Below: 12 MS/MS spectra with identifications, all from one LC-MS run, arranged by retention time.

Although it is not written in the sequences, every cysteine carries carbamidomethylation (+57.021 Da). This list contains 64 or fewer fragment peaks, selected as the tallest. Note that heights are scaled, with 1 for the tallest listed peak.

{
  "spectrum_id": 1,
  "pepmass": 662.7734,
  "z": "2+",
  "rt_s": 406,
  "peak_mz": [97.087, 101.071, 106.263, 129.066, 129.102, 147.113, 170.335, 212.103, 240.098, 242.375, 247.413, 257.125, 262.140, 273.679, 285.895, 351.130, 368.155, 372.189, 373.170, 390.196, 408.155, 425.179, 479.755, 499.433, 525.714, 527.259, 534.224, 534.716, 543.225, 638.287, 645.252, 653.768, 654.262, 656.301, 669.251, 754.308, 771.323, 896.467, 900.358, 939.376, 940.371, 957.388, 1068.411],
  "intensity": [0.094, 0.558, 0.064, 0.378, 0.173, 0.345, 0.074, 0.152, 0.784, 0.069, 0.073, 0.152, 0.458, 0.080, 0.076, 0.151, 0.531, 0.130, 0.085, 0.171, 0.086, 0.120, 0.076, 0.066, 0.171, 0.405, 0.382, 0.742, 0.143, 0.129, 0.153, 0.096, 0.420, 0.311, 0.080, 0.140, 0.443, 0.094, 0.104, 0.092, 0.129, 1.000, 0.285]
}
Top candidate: [Gln->pyro-Glu]-QQQGEDEHQDK
Reliability: 0.99
PTMs: cyclisation to pyroglutamate on the N-terminus | Bonds covered: 9 of 10 | Source protein: Beta-casein (CSN2, P05814) | Position in protein: 44-54 | Organism: Homo sapiens | Measured neutral mass: 1323.532 Da
Fragment annotation: 101.071 = immonium Q, 129.102 = y1-18, 147.113 = y1, 212.103 = a2, 240.098 = b2, 257.125 = internal QQ, 262.140 = y2, 351.130 = b3-17, 368.155 = b3, 372.189 = y3-18, 373.170 = y3-17, 390.196 = y3, 408.155 = b4-17, 425.179 = b4, 527.259 = y4, 534.224 = y9-18^2, 534.716 = y9-17^2, 543.225 = y9^2, 638.287 = y5-18, 653.768 = p-18^2, 654.262 = p-17^2, 656.301 = y5, 669.251 = b6, 754.308 = y6-17, 771.323 = y6, 900.358 = y7, 939.376 = y8-18, 940.371 = y8-17, 957.388 = y8, 1068.411 = y9-17

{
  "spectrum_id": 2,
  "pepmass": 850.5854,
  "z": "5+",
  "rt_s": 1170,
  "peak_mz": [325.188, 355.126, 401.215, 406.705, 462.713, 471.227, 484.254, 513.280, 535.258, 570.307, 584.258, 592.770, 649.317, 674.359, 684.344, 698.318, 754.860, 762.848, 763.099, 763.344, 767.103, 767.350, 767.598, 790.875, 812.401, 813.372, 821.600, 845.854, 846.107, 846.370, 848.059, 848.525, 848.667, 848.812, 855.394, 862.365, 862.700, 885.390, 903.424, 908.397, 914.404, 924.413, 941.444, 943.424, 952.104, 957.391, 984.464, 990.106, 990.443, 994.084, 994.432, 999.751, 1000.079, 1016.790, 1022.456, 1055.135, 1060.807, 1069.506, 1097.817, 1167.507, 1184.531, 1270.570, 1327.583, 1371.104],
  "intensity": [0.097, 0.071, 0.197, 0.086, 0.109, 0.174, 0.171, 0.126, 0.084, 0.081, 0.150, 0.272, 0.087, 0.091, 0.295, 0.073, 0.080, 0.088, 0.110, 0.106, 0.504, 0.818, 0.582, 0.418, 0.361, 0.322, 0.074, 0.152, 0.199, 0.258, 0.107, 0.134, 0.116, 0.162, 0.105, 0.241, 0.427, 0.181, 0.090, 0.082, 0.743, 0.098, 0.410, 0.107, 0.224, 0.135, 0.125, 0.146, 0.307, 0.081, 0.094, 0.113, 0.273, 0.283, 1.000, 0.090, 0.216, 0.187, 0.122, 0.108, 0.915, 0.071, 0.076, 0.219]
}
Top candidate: LRDQGNQEQDPNISNGEEEEEKEPGEVGTHNDNQERK
Reliability: 0.90
PTMs: none | Bonds covered: 17 of 36 | Source protein: SPARC-like protein 1 (SPARCL1, Q14515) | Position in protein: 185-221 | Organism: Homo sapiens | Measured neutral mass: 4247.891 Da
Fragment annotation: 325.188 = internal PNI, 406.705 = b7^2, 462.713 = b8-17^2, 471.227 = b8^2, 513.280 = b4, 535.258 = b9^2, 570.307 = b5, 584.258 = b10-17^2, 592.770 = b10^2, 649.317 = y11^2, 674.359 = y5, 684.344 = b6, 698.318 = b12^2, 754.860 = b13^2, 790.875 = y14^2, 812.401 = b7, 855.394 = b15^2, 885.390 = y23^3, 903.424 = y7, 914.404 = y24^3, 924.413 = b8-17, 941.444 = b8, 952.104 = y25^3, 990.106 = y26^3, 990.443 = y26^3 isotope, 1022.456 = y27^3, 1060.807 = y28^3, 1069.506 = b9, 1167.507 = b10-17, 1184.531 = b10, 1270.570 = b22^2, 1327.583 = y23^2, 1371.104 = y24^2

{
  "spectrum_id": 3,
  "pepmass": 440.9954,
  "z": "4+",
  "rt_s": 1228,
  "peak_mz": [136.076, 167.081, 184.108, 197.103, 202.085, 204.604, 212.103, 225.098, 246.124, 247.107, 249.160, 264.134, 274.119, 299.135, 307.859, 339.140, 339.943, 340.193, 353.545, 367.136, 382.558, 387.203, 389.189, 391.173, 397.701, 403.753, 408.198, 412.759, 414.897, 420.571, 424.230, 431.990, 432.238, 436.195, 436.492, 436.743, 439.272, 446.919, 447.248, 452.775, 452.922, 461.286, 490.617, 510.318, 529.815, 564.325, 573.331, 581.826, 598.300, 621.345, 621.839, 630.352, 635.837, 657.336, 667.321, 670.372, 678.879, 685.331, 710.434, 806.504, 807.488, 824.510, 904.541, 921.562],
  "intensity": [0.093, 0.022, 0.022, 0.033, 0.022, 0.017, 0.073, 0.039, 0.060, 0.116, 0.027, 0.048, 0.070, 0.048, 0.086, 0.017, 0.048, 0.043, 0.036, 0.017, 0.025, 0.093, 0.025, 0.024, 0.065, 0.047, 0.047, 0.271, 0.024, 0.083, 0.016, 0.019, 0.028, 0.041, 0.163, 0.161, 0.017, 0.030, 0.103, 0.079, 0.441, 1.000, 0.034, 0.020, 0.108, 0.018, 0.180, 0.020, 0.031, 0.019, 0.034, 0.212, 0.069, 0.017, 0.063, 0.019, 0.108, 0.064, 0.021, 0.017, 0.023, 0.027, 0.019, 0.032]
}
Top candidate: QYLPNSHPPTVVRRP
Reliability: 0.99
PTMs: none | Bonds covered: 7 of 14 | Source protein: Kappa-casein (CSN3, P07498) | Position in protein: 97-111 | Organism: Homo sapiens | Measured neutral mass: 1759.952 Da
Fragment annotation: 136.076 = immonium Y, 184.108 = internal PN-28, 197.103 = internal SH-28, 212.103 = internal PN, 225.098 = internal SH, 264.134 = a2, 274.119 = b2-18, 299.135 = internal PNS, 307.859 = y8^3, 339.140 = internal NSH, 339.943 = y12^4, 340.193 = y12^4 isotope, 353.545 = y9^3, 382.558 = y10^3, 387.203 = b3-18, 403.753 = y7-18^2, 412.759 = y7^2, 420.571 = y11^3, 436.195 = internal PNSH, 436.492 = p-18^4, 436.743 = p-17^4, 452.775 = y8-17^2, 452.922 = y12^3, 461.286 = y8^2, 490.617 = y13^3, 510.318 = y4-17, 529.815 = y9^2, 564.325 = y10-18^2, 573.331 = y10^2, 598.300 = b5-18, 621.345 = y11-18^2, 621.839 = y11-17^2, 630.352 = y11^2, 670.372 = y12-17^2, 678.879 = y12^2, 685.331 = b6-18, 710.434 = y6-17, 806.504 = y7-18, 807.488 = y7-17, 824.510 = y7, 904.541 = y8-17, 921.562 = y8

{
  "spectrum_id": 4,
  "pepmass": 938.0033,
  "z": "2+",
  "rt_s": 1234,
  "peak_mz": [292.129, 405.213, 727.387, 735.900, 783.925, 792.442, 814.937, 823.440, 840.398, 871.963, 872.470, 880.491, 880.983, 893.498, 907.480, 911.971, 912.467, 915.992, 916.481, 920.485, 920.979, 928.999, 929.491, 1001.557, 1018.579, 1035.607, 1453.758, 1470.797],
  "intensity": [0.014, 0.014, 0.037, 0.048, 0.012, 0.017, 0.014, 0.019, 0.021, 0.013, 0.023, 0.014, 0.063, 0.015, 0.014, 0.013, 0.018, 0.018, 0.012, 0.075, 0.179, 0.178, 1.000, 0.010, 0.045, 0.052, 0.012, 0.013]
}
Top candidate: QYLPNSHPPTVVRRPN
Reliability: 0.90
PTMs: none | Bonds covered: 4 of 15 | Source protein: Kappa-casein (CSN3, P07498) | Position in protein: 97-112 | Organism: Homo sapiens | Measured neutral mass: 1873.992 Da
Fragment annotation: 292.129 = b2, 405.213 = b3, 727.387 = y13-17^2, 735.900 = y13^2, 783.925 = y14-17^2, 792.442 = y14^2, 814.937 = b14-17^2, 823.440 = b14^2, 840.398 = b7, 928.999 = p-18^2, 929.491 = p-17^2, 1018.579 = y9-17, 1035.607 = y9, 1453.758 = y13-17, 1470.797 = y13

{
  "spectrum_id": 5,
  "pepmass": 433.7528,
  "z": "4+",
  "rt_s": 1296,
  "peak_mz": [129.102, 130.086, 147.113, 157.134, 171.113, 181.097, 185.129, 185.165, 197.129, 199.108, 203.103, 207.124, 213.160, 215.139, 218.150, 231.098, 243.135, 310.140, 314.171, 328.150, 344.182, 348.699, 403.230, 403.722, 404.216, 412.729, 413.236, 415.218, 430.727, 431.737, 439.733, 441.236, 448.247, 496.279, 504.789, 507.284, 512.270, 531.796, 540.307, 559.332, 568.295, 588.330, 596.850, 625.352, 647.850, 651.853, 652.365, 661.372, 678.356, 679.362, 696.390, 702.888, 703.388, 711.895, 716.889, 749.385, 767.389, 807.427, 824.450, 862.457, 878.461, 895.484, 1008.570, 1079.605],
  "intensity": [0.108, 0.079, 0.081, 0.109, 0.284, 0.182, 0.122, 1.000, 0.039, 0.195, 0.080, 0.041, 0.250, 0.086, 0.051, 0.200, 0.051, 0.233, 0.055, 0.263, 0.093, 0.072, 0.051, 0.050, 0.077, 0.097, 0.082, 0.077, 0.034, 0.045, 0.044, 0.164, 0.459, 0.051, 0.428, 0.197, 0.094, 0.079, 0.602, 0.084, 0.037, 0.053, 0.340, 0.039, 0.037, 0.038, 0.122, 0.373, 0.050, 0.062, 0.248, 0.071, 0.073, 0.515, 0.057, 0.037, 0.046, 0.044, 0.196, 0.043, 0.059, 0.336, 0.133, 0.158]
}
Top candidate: LVPTEIALAQHRANAK
Reliability: 0.99
PTMs: none | Bonds covered: 13 of 15 | Source protein: Bile salt-activated lipase (CEL, P19835) | Position in protein: 414-429 | Organism: Homo sapiens | Measured neutral mass: 1730.982 Da
Fragment annotation: 129.102 = y1-18, 130.086 = y1-17, 147.113 = y1, 157.134 = internal IA-28, 171.113 = internal PT-28, 181.097 = internal PT-18, 185.129 = internal IA, 185.165 = a2, 197.129 = internal VP, 199.108 = internal PT, 203.103 = internal TE-28, 213.160 = b2, 215.139 = internal EI-28, 218.150 = y2, 231.098 = internal TE, 243.135 = internal EI, 310.140 = internal PTE-18, 314.171 = internal EIA, 328.150 = internal PTE, 344.182 = internal TEI, 348.699 = y6^2, 403.230 = y4, 404.216 = y7-17^2, 412.729 = y7^2, 415.218 = internal TEIA, 439.733 = y8-17^2, 441.236 = internal PTEI, 448.247 = y8^2, 496.279 = y9-17^2, 504.789 = y9^2, 507.284 = y14^3, 512.270 = internal PTEIA, 531.796 = y10-17^2, 540.307 = b5, 559.332 = y5, 596.850 = y11^2, 625.352 = internal PTEIAL, 652.365 = y12-18^2, 661.372 = y12^2, 679.362 = y6-17, 696.390 = y6, 702.888 = y13-18^2, 703.388 = y13-17^2, 711.895 = y13^2, 807.427 = y7-17, 824.450 = y7, 878.461 = y8-17, 895.484 = y8, 1008.570 = y9, 1079.605 = y10

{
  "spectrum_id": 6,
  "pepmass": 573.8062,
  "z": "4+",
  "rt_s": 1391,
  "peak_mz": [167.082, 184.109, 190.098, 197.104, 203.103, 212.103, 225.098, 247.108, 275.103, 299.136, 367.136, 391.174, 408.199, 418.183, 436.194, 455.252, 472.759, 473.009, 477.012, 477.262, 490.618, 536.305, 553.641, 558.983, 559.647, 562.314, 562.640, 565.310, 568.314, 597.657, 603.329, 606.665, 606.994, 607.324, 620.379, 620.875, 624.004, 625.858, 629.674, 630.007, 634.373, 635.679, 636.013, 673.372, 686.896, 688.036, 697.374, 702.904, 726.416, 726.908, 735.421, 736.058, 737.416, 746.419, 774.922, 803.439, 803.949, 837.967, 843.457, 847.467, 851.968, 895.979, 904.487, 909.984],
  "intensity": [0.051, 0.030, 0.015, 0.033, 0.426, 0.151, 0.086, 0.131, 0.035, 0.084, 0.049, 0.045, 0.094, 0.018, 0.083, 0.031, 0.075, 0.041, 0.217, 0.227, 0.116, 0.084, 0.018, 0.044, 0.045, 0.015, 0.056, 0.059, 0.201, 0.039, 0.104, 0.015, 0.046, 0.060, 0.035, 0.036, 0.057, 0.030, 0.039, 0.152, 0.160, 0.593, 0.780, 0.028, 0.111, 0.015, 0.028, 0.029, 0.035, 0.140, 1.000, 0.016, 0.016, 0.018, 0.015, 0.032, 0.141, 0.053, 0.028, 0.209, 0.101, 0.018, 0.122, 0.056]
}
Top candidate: [Gln->pyro-Glu]-QYLPNSHPPTVVRRPNLHPS
Reliability: 0.90
PTMs: cyclisation to pyroglutamate on the N-terminus | Bonds covered: 8 of 19 | Source protein: Kappa-casein (CSN3, P07498) | Position in protein: 97-116 | Organism: Homo sapiens | Measured neutral mass: 2291.196 Da
Fragment annotation: 184.109 = internal PN-28, 197.104 = internal SH-28, 203.103 = y2, 212.103 = internal PN, 225.098 = internal SH, 247.108 = a2, 275.103 = b2, 299.136 = internal PNS, 436.194 = internal PNSH, 477.012 = y17^4, 477.262 = y17^4 isotope, 490.618 = y13^3, 536.305 = y14^3, 565.310 = y15^3, 603.329 = y16^3, 635.679 = y17^3, 636.013 = y17^3 isotope, 673.372 = y18^3, 686.896 = y12^2, 697.374 = b18^3, 726.416 = y13-18^2, 726.908 = y13-17^2, 735.421 = y13^2, 803.949 = y14^2, 847.467 = y15^2, 895.979 = y16-17^2, 904.487 = y16^2

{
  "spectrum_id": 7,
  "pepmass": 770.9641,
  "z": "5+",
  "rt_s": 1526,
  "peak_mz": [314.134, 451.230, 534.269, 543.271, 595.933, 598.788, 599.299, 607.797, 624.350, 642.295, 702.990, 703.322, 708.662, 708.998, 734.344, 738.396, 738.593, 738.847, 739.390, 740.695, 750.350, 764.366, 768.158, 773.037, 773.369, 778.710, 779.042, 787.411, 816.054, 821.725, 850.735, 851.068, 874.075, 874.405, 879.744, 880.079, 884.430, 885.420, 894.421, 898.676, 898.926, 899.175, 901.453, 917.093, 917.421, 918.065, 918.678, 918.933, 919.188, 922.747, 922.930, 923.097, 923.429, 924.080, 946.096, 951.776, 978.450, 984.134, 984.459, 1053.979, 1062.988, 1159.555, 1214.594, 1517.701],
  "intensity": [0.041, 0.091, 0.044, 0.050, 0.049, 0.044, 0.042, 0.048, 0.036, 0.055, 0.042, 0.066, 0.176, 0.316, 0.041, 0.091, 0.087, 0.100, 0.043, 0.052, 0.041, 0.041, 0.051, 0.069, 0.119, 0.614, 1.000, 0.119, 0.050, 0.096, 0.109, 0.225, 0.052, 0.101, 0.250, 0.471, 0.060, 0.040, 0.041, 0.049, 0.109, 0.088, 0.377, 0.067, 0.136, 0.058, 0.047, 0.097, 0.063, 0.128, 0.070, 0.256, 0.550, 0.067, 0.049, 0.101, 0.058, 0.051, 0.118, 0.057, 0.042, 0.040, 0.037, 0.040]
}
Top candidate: YPERLQNPSESSEPIPLESREEYMNGMNRQRN
Reliability: 0.90
PTMs: none | Bonds covered: 10 of 31 | Source protein: Alpha-S1-casein (CSN1S1, P47710) | Position in protein: 23-54 | Organism: Homo sapiens | Measured neutral mass: 3849.784 Da
Fragment annotation: 314.134 = internal PSE, 451.230 = b7^2, 534.269 = b9-18^2, 543.271 = b9^2, 598.788 = b10-18^2, 607.797 = b10^2, 624.350 = internal PERLQ, 642.295 = y10^2, 708.662 = y17^3, 708.998 = y17^3 isotope, 738.396 = internal PERLQN, 750.350 = b13-18^2, 778.710 = y19^3, 779.042 = y19^3 isotope, 787.411 = b6, 821.725 = y20^3, 850.735 = y21^3, 851.068 = y21^3 isotope, 879.744 = y22^3, 880.079 = y22^3 isotope, 884.430 = b7-17, 901.453 = b7, 922.747 = y23^3, 951.776 = y24^3, 984.134 = y25^3, 1053.979 = y17-17^2, 1214.594 = b10, 1517.701 = b13

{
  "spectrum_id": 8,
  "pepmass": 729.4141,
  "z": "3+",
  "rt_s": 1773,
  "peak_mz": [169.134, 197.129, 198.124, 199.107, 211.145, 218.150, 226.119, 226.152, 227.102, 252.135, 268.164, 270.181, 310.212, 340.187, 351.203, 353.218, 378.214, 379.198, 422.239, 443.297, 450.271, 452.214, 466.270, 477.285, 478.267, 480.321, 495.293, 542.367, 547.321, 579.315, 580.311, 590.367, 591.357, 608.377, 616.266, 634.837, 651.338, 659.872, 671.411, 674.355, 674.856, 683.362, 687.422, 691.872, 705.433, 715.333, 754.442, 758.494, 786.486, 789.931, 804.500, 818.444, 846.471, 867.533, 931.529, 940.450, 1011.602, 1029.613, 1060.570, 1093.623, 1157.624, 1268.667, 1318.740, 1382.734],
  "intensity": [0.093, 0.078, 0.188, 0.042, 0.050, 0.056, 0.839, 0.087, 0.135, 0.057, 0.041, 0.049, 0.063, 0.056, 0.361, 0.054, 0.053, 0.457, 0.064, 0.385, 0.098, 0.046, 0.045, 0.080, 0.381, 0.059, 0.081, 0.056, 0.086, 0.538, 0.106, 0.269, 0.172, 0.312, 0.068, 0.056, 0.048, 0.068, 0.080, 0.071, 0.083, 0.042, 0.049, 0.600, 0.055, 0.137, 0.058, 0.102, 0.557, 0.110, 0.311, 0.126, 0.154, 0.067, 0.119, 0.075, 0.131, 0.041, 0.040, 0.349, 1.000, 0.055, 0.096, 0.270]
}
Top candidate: QPAVVLPVPQPEIM[Oxidation]EVPKAK
Reliability: 0.99
PTMs: oxidation on M14 | Bonds covered: 13 of 19 | Source protein: Beta-casein (CSN2, P05814) | Position in protein: 86-105 | Organism: Homo sapiens | Measured neutral mass: 2185.220 Da
Fragment annotation: 169.134 = internal PV-28, 197.129 = internal PV, 198.124 = a2, 199.107 = internal PE-28, 211.145 = internal LP, 218.150 = y2, 226.119 = b2, 227.102 = internal PE, 268.164 = internal PAV, 270.181 = internal AVV, 310.212 = internal VLP, 340.187 = internal PEI, 378.214 = b4-18, 379.198 = b4-17, 422.239 = internal PVPQ, 443.297 = y4, 452.214 = internal PQPE, 466.270 = y8^2, 477.285 = b5-18, 478.267 = b5-17, 480.321 = internal PAVVL, 495.293 = b5, 542.367 = y5, 547.321 = y10-64^2, 579.315 = y10^2, 590.367 = b6-18, 608.377 = b6, 616.266 = internal PEIM[Oxidation]E, 634.837 = y11-17^2, 659.872 = y12-64^2, 671.411 = y6, 683.362 = y12-17^2, 687.422 = b7-18, 691.872 = y12^2, 705.433 = b7, 715.333 = internal PEIM[Oxidation]EV, 754.442 = y7-64, 786.486 = b8-18, 789.931 = y14^2, 804.500 = b8, 818.444 = y7, 846.471 = y15^2, 867.533 = y8-64, 931.529 = y8, 1011.602 = b10-18, 1029.613 = b10, 1060.570 = y9, 1093.623 = p^2, 1157.624 = y10, 1268.667 = y11-17, 1318.740 = y12-64, 1382.734 = y12

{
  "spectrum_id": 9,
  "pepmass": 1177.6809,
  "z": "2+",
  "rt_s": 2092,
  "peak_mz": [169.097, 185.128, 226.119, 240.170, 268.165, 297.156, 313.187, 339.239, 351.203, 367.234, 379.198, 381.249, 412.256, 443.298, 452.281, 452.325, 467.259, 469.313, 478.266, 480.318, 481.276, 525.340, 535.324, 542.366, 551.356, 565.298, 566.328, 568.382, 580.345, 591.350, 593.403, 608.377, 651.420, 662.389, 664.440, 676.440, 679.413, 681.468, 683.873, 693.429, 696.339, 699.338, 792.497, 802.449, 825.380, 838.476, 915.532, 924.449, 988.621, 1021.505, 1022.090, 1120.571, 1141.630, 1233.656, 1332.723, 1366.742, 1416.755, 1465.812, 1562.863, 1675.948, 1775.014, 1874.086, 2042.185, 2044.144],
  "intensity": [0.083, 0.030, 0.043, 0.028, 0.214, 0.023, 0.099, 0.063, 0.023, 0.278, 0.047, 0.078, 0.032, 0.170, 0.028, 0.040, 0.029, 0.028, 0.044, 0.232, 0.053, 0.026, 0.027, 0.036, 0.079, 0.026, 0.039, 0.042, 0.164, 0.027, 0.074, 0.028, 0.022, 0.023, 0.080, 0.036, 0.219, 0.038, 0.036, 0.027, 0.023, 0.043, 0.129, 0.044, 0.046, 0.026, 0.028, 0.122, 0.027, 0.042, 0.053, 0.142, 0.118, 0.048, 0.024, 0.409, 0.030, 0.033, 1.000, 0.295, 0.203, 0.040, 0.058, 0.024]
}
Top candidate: LAQPAVVLPVPQPEIMEVPKAK
Reliability: 0.99
PTMs: none | Bonds covered: 13 of 21 | Source protein: Beta-casein (CSN2, P05814) | Position in protein: 84-105 | Organism: Homo sapiens | Measured neutral mass: 2353.347 Da
Fragment annotation: 169.097 = internal PA, 185.128 = b2, 226.119 = internal QP, 268.165 = internal PAV, 297.156 = internal AQP, 313.187 = b3, 367.234 = internal PAVV, 443.298 = y4, 480.318 = internal PAVVL, 481.276 = b5, 525.340 = y5-17, 542.366 = y5, 565.298 = internal PQPEI, 580.345 = b6, 651.420 = a7, 662.389 = b7-17, 679.413 = b7, 683.873 = y12^2, 696.339 = internal PQPEIM, 699.338 = internal PEIMEV, 792.497 = b8, 802.449 = y7, 838.476 = y15^2, 915.532 = y8, 988.621 = b10, 1141.630 = y10, 1366.742 = y12, 1465.812 = y13, 1562.863 = y14, 1675.948 = y15, 1775.014 = y16, 1874.086 = y17, 2042.185 = y19

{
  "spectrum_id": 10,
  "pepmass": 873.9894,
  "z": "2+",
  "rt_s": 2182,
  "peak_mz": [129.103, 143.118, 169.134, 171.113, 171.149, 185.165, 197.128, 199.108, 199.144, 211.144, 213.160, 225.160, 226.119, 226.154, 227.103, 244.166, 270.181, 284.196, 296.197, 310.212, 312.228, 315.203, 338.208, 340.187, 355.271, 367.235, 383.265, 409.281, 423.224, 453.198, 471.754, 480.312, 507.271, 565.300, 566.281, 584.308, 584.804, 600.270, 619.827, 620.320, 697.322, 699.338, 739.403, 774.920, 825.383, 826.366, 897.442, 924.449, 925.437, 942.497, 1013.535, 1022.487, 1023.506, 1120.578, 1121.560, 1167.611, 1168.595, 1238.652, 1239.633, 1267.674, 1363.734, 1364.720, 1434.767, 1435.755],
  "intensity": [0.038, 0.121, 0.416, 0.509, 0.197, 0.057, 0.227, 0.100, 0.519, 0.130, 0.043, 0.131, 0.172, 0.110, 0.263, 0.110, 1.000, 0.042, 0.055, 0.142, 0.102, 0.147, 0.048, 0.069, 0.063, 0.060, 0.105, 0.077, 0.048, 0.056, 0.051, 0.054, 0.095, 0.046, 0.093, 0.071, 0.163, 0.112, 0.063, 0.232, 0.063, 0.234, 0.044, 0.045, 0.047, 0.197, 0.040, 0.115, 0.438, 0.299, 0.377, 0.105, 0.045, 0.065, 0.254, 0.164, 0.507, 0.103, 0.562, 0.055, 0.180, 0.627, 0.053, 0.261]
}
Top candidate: AVVLPVPQ[Deamidated]PEIMEVPK
Reliability: 0.90
PTMs: deamidation on Q8 | Bonds covered: 7 of 15 | Source protein: Beta-casein (CSN2, P05814) | Position in protein: 88-103 | Organism: Homo sapiens | Measured neutral mass: 1745.964 Da
Fragment annotation: 129.103 = y1-18, 143.118 = a2, 171.113 = b2, 226.154 = y2-18, 244.166 = y2, 270.181 = b3, 310.212 = internal VLP, 312.228 = internal VVL, 340.187 = internal PEI, 355.271 = a4, 383.265 = b4, 409.281 = internal VVLP, 423.224 = internal PVPQ[Deamidated], 453.198 = internal PQ[Deamidated]PE, 471.754 = y8^2, 566.281 = internal PQ[Deamidated]PEI, 584.804 = y10^2, 600.270 = internal PEIME, 697.322 = internal PQ[Deamidated]PEIM, 699.338 = internal PEIMEV, 739.403 = y13^2, 942.497 = y8, 1168.595 = y10, 1267.674 = y11, 1364.720 = y12

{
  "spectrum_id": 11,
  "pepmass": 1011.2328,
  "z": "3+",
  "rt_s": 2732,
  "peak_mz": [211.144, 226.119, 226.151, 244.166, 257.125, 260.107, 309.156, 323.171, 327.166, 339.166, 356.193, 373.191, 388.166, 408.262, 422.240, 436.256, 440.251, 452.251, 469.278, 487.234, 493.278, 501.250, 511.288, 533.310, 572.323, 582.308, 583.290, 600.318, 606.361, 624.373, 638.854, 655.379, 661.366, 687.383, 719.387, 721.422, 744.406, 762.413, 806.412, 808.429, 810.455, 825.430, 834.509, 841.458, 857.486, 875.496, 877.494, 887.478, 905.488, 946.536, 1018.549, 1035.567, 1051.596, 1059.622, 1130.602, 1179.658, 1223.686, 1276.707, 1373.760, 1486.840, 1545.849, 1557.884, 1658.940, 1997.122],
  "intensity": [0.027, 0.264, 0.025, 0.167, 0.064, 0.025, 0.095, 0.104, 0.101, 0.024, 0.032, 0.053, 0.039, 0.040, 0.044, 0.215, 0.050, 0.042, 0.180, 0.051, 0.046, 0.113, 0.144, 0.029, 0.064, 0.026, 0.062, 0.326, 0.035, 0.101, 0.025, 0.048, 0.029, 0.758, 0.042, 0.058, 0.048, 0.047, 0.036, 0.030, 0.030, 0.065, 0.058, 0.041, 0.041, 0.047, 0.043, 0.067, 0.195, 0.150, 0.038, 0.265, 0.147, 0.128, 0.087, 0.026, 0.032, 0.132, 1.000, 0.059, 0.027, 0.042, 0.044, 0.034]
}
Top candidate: LMQQVPQPIPQTLALPPQPLWSVPQPK
Reliability: 0.99
PTMs: none | Bonds covered: 15 of 26 | Source protein: Beta-casein (CSN2, P05814) | Position in protein: 149-175 | Organism: Homo sapiens | Measured neutral mass: 3030.677 Da
Fragment annotation: 211.144 = internal PI, 226.119 = internal PQ, 244.166 = y2, 257.125 = internal QQ, 260.107 = internal MQ, 309.156 = internal PQT-18, 323.171 = internal PQP, 327.166 = internal PQT, 356.193 = internal QQV, 373.191 = b3, 388.166 = internal MQQ, 422.240 = internal VPQP, 436.256 = internal PQPI, 440.251 = internal IPQT, 452.251 = y4-17, 469.278 = y4, 487.234 = internal MQQV, 501.250 = b4, 511.288 = internal PQTLA, 533.310 = internal PQPIP, 572.323 = a5, 582.308 = b5-18, 583.290 = b5-17, 600.318 = b5, 624.373 = internal PQTLAL, 638.854 = y11^2, 655.379 = y6, 661.366 = internal PQPIPQ, 687.383 = y12^2, 719.387 = internal PPQPLW, 825.430 = b7, 841.458 = y7, 1018.549 = b9-17, 1035.567 = b9, 1051.596 = y9, 1179.658 = y10, 1276.707 = y11, 1373.760 = y12, 1486.840 = y13, 1545.849 = b14, 1557.884 = y14, 1658.940 = b15, 1997.122 = y18

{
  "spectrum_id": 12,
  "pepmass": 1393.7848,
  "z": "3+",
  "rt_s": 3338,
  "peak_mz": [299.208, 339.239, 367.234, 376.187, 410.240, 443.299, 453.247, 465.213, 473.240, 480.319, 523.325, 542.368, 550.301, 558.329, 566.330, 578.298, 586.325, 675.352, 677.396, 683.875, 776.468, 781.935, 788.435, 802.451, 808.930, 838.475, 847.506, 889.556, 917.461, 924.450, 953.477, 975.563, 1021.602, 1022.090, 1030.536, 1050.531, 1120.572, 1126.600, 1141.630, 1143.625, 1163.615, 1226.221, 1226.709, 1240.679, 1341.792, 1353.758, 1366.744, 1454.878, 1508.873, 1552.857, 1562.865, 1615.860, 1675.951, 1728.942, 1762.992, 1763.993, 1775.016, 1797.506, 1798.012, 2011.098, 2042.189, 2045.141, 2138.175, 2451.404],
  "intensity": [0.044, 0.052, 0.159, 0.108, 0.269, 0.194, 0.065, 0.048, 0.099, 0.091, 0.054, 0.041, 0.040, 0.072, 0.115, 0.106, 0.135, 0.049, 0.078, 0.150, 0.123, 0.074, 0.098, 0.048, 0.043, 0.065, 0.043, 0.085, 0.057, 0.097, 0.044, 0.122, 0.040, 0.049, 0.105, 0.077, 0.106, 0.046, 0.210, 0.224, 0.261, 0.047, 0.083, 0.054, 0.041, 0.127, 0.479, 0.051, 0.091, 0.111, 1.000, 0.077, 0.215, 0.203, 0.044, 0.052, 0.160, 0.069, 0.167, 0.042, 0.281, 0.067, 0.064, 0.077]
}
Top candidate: FVEPIPYGFLPQNILPLAQPAVVLPVPQPEIMEVPKAK
Reliability: 0.90
PTMs: none | Bonds covered: 16 of 37 | Source protein: Beta-casein (CSN2, P05814) | Position in protein: 68-105 | Organism: Homo sapiens | Measured neutral mass: 4178.333 Da
Fragment annotation: 367.234 = internal PAVV, 376.187 = b3, 410.240 = internal PLAQ, 443.299 = y4, 453.247 = internal LPQN, 465.213 = internal PYGF, 473.240 = b4, 480.319 = internal PAVVL, 542.368 = y5, 558.329 = a5, 566.330 = internal PQNIL, 578.298 = internal PYGFL, 586.325 = b5, 675.352 = internal PIPYGF, 683.875 = y12^2, 781.935 = y14^2, 802.451 = y7, 838.475 = y15^2, 1050.531 = b9, 1141.630 = y10, 1163.615 = b10, 1366.744 = y12, 1508.873 = y28^2, 1562.865 = y14, 1615.860 = b14, 1675.951 = y15, 1728.942 = b15, 1775.016 = y16, 1797.506 = y33^2, 1798.012 = y33^2 isotope, 2042.189 = y19, 2138.175 = b19, 2451.404 = y23

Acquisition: The sample originates from Homo sapiens. The study asks whether peptides from dietary cow's milk proteins pass into human breast milk. Breast milk from mothers drinking a cup of bovine milk daily was compared, in blinded assays, with milk from mothers on a strict dairy-free diet, using LC-MS/MS peptide identification alongside Western blot and ELISA. The sample: material: breast milk. Method used for fragmentation: HCD.